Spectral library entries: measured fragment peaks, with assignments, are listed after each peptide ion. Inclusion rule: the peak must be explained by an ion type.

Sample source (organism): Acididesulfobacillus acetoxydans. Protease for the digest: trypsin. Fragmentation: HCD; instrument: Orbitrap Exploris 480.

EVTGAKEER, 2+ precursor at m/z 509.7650
102.0558[9%] a1
129.1134[4%] imm R
159.0781[5%] TG internal
175.1209[17%] y1
201.1243[67%] a2
211.1094[9%] b2-H2O
229.1199[15%] b2
304.1625[21%] y2
312.1575[11%] b3-H2O
316.6730[5%] y5^2
345.1843[17%] y6^2
386.7052[10%] y7-H2O^2
395.7082[90%] y7^2
433.2083[12%] y3
445.2425[17%] y8^2
500.7589[96%] parent-H2O^2
561.3020[23%] y4
632.3394[14%] y5
689.3605[56%] y6
697.3607[4%] b7-H2O
715.3699[6%] b7
790.4085[100%] y7
Estimated probability: 99%